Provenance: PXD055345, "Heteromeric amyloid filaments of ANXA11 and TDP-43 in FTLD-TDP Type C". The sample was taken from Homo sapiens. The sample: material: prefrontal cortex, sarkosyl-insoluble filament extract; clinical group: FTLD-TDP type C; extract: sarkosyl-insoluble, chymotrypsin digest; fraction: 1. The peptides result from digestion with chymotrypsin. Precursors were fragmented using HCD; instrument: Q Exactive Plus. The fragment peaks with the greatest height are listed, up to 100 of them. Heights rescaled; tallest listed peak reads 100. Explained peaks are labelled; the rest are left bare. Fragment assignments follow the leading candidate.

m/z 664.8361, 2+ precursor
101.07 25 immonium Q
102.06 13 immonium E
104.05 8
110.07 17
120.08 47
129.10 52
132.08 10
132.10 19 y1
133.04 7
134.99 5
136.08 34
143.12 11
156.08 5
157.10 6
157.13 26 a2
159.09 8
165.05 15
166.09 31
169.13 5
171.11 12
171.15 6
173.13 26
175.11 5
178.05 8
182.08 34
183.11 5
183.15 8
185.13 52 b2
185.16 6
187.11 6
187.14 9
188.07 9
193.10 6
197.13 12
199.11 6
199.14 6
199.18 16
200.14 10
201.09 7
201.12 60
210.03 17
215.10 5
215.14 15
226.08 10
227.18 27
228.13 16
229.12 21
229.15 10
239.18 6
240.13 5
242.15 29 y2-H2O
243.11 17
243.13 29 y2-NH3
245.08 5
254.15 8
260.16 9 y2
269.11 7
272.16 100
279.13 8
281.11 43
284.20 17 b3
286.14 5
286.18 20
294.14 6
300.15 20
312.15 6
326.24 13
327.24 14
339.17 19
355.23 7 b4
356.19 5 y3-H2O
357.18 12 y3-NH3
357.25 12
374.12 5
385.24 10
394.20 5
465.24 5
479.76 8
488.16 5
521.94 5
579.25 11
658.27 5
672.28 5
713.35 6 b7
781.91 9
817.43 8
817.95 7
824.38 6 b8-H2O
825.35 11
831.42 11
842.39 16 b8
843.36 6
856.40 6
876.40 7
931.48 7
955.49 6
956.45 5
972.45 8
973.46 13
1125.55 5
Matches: {"LAVANDEELNQL": "99%"}
Formula: C56H93N15O22 | Monoisotopic mass: 1327.6620 Da | Bonds covered: 7 of 11 | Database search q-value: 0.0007 | Measured neutral mass: 1327.658 Da